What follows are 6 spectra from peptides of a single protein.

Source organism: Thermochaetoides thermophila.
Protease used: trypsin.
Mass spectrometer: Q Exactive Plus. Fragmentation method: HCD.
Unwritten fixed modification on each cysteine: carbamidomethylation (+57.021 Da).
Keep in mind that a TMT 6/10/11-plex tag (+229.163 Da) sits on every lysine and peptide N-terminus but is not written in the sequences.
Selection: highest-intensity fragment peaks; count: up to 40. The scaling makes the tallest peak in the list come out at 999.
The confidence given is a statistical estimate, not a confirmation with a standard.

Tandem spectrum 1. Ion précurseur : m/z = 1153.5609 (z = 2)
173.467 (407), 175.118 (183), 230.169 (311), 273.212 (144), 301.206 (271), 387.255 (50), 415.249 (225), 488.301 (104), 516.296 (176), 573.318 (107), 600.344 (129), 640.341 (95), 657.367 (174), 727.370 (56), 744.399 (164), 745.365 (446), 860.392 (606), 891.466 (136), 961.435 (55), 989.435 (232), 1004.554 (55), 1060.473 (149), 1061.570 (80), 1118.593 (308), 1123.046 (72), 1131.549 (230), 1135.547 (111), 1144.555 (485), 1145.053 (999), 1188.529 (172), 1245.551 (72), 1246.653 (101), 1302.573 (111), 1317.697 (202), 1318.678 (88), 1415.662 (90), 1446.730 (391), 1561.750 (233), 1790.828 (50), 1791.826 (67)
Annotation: y1 +R 175.118, y6 600.344, y7 +G 657.367, y8 +S 744.399, y9 +F 891.466, y10 +L 1004.554, y11 +G 1061.570, y12 +G 1118.593, y13 +Q 1246.653, y14 +A 1317.697, y15 +E 1446.730, y16 +D 1561.750, y19 +GGD 1790.828, b1 +A 301.206, b2 +N 415.249, b3 +T 516.296, b4 +G 573.318, b6 +GD 745.365, b7 +D 860.392, b8 +E 989.435, b9 +A 1060.473, b10 +Q 1188.529, b11 +G 1245.551, b12 +G 1302.573, b13 +L 1415.662, y7-NH3 640.341, a1 273.212, a2 387.255, a3 488.301, a8 961.435, prec-H2O(2+) 1144.555, prec-NH3(2+) 1145.053, whole tag 230.169, y19 iso1 1791.826
Ranking:
1. ANTGGDDEAQGGLFSGPGGTLR 99%

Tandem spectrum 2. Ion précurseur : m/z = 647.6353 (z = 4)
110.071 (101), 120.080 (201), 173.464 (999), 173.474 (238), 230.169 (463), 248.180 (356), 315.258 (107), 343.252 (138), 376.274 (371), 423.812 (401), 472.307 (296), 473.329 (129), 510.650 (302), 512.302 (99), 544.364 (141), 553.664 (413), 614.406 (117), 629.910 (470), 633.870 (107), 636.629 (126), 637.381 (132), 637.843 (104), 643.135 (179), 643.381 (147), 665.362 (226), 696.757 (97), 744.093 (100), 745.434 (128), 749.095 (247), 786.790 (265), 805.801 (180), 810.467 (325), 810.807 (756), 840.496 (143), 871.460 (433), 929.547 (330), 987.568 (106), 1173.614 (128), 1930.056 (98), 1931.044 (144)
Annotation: y1 +K 376.274, y3(2+) +LK 423.812, y7(2+) 629.910, y8(3+) +R 472.307, y9(3+) +D 510.650, y10(3+) +E 553.664, y13(2+) +SLD 987.568, y16(3+) +TGI 749.095, b1 +L 343.252, b4 +TGI 614.406, b7 +SLD 929.547, b9 +ED 1173.614, b10(2+) +R 665.362, b14(2+) 871.460, a1 315.258, a3 473.329, prec-H2O(4+) 643.135, prec-NH3(4+) 643.381, whole tag 230.169
Ranking:
1. LTGISLDEDRPLSDLKK 99%

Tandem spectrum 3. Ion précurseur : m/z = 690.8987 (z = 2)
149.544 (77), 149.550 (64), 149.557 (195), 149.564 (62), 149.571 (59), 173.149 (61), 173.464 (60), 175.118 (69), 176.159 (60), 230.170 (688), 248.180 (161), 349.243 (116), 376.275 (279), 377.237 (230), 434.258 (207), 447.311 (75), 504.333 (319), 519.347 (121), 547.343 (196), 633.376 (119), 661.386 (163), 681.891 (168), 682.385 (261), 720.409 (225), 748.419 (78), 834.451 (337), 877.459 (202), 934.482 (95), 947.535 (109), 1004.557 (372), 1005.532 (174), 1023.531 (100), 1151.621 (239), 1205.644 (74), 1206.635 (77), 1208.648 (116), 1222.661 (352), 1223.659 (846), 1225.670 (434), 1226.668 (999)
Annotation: y1 +K 376.275, y2 +A 447.311, y3 +G 504.333, y4 +E 633.376, y5 +S 720.409, y6 +N 834.451, y7 +I 947.535, y8 +G 1004.557, b1 +F 377.237, b2 +G 434.258, b3 +I 547.343, b4 +N 661.386, b5 +S 748.419, b6 +E 877.459, b7 +G 934.482, a1 349.243, a3 519.347, prec-H2O(2+) 681.891, prec-NH3(2+) 682.385, whole tag 230.170
Ranking:
1. FGINSEGAK 99%

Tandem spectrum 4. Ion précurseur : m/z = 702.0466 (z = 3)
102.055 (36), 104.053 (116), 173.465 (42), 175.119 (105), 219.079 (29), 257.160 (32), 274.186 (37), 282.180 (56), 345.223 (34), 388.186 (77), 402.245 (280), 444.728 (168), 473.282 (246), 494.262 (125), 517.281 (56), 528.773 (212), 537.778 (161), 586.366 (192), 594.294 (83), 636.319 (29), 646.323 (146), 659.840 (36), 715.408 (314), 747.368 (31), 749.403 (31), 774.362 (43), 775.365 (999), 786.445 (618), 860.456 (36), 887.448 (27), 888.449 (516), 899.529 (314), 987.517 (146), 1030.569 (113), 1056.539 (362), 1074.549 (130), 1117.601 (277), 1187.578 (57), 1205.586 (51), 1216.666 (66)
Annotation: y1 +R 175.119, y2 +V 274.186, y3 +A 345.223, y4 +G 402.245, y5 +A 473.282, y6 +L 586.366, y7 +E 715.408, y8 +A 786.445, y9 +L 899.529, y10 +M 1030.569, y11 +S 1117.601, y12 +V 1216.666, b3 +DTA 517.281, b4 +E 646.323, b5 +E 775.365, b6 +I 888.449, b7 +V 987.517, b8 +S 1074.549, b9 +M 1205.586, y2-NH3 257.160, b8-H2O 1056.539, b9-H2O 1187.578, a5 747.368, a6 860.456, internal-SM 219.079, imm E 102.055, imm M 104.053
Ranking:
1. DTAEEIVSMLAELAGAVR 90%

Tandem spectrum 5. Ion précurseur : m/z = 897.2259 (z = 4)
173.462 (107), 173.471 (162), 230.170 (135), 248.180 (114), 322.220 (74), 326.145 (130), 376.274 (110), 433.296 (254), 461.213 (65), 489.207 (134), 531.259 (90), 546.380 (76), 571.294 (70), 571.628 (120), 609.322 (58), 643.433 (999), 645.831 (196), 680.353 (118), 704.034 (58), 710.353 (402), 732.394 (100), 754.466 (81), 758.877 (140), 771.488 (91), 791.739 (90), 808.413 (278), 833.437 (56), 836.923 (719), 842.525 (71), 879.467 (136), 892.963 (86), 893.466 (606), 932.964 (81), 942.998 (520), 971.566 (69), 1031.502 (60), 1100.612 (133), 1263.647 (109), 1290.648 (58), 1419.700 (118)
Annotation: y1 +K 376.274, y2 +G 433.296, y3 +I 546.380, y4 +P 643.433, y4(2+) 322.220, y5 +Q 771.488, y6 +A 842.525, y7 +E 971.566, y8 +E 1100.612, b8 1290.648, b8(2+) 645.831, b9 +E 1419.700, b9(2+) 710.353, b10(2+) +P 758.877, b11(2+) +V 808.413, b12(2+) +G 836.923, b13(2+) +L 893.466, b14(2+) +V 942.998, y5-NH3 754.466, prec-NH3(4+) 892.963, internal-PNN 326.145, internal-PNNY 489.207, whole tag 230.170
Ranking:
1. KASADDEDEPVGLVPNNYIEEAQPIGK 99%

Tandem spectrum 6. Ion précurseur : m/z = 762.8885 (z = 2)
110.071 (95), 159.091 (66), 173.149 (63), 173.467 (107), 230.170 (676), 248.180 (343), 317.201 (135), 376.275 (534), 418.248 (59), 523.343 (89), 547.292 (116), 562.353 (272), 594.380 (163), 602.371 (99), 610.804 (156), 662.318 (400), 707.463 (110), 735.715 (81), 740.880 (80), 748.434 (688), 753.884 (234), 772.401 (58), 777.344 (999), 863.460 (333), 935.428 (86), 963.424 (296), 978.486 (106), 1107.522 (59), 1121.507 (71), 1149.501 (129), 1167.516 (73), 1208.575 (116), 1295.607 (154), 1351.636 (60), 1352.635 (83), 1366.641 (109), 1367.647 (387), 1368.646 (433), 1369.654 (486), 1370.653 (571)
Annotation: y1 +K 376.275, y2 +W 562.353, y3 +W 748.434, y4 +D 863.460, y5 +D 978.486, y6 +E 1107.522, y7 +T 1208.575, b1 +S 317.201, b2 +T 418.248, b3 +E 547.292, b4 +D 662.318, b5 +D 777.344, b6 +W 963.424, b7 +W 1149.501, a6 935.428, a7 1121.507, prec-H2O(2+) 753.884, imm W 159.091, whole tag 230.170
Ranking:
1. STEDDWWK 99%

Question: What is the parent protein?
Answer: Actin cytoskeleton-regulatory complex protein SLA1 (CTHT_0003190, G0RZJ6, Chaetomium thermophilum).

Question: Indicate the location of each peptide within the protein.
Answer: STEDDWWK (35-42), KASADDEDEPVGLVPNNYIEEAQPIGK (46-72), DTAEEIVSMLAELAGAVR (383-400), LTGISLDEDRPLSDLKK (643-659), ANTGGDDEAQGGLFSGPGGTLR (756-777), FGINSEGAK (1233-1241).

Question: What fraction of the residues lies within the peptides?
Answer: The covered part amounts to 101 of 1265 residues (8%).